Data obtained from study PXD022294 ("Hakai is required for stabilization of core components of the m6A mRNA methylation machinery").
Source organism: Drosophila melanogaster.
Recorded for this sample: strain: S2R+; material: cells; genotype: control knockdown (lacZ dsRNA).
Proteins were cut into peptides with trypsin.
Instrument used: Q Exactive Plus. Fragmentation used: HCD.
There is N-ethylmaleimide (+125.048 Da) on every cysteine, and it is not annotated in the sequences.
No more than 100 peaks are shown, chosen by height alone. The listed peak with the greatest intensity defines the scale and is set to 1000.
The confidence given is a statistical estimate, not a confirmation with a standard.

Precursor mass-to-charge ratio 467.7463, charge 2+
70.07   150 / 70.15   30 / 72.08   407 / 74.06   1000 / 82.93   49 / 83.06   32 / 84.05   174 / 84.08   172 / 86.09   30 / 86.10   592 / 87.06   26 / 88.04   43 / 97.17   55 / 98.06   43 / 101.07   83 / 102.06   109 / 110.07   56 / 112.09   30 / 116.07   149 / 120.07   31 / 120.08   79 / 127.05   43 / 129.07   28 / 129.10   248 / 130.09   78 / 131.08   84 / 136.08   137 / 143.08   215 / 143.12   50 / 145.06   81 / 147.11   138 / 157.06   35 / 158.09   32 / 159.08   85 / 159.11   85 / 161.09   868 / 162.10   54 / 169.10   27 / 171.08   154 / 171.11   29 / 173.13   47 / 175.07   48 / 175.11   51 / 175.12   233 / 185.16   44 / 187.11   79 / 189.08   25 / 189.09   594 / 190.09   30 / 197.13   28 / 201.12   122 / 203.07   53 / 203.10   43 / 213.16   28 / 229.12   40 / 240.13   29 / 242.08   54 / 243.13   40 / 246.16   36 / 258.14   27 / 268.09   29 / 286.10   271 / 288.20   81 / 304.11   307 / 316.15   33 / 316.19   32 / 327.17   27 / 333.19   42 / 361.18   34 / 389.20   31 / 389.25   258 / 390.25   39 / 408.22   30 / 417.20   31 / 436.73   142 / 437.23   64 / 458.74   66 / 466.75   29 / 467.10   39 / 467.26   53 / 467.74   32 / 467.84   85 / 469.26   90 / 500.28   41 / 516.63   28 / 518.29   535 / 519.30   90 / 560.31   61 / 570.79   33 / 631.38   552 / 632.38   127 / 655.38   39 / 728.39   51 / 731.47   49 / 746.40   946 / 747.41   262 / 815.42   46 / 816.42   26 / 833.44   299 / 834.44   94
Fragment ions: 175.12 y1 | 288.20 y2 | 389.25 y3 | 518.29 y4 | 631.38 y5 | 316.19 y5++ | 746.40 y6 | 833.44 y7 | 189.09 b2 | 304.11 b3 | 417.20 b4 | 158.09 y1-NH3 | 500.28 y4-H2O | 728.39 y6-H2O | 815.42 y7-H2O | 408.22 y7-H2O++ | 171.08 b2-H2O | 286.10 b3-H2O | 74.06 a1 | 161.09 a2 | 389.20 a4 | 458.74 p-H2O++ | 467.74 p++ | 175.07 int(SD-CO) | 201.12 int(DL-CO) | 203.07 int(SD) | 229.12 int(DL) | 243.13 int(LE) | 316.15 int(SDL) | 84.05 Imm-E-H2O | 86.10 Imm-L/I | 88.04 Imm-D | 102.06 Imm-E | 112.09 Imm-R-NH3 | 162.10 a2 isotope | 190.09 b2 isotope | 390.25 y3 isotope | 519.30 y4 isotope | 632.38 y5 isotope | 747.41 y6 isotope | 816.42 y7-H2O isotope | 834.44 y7 isotope
Rank 1: TSDLETLR
Assignment confidence: 99%
Next best: nothing close
Chemical formula: C38H67N11O16
Calculated mass: 933.4767 Da
Bonds covered: 7 of 7
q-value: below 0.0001
Protein: NAD(+) hydrolase sarm1 (Sarm, Q6IDD9)
Location: 500-507
Stretches of unproven order: none